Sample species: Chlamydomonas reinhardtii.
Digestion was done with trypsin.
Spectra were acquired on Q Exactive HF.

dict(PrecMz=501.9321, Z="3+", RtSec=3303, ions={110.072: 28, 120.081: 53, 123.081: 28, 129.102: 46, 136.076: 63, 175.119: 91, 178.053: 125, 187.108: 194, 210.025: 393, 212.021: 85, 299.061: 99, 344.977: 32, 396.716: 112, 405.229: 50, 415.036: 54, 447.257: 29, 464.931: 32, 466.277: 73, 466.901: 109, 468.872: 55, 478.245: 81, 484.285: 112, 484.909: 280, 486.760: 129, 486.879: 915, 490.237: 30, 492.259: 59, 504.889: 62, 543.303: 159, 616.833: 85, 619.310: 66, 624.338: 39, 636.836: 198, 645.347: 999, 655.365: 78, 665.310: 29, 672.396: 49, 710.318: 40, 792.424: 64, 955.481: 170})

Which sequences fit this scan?
DVGFIYHNNRLR
Confidence in the match: very high

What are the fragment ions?
110.07 → imm H
120.08 → imm F
136.08 → imm Y
175.12 → y1
187.11 → a2
396.72 → y6-NH3^2
405.23 → y6^2
478.25 → y7-NH3^2
486.76 → y7^2
543.30 → y8^2
616.83 → y9^2
636.84 → y10-NH3^2
645.35 → y10^2
655.37 → y5-NH3
672.40 → y5
792.42 → y6-NH3
955.48 → y7-NH3

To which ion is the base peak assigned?
m/z 645.347, ion y10^2, the last 10 residues (GFIYHNNRLR), charge 2+.

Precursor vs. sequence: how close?
The error is +0.2 ppm relative to the theoretical m/z of 501.9320.

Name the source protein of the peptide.
Putative NADH:ubiquinone oxidoreductase 17.8 kDa subunit (CHLRE_12g555150v5, Q6V505), residues 118 to 129.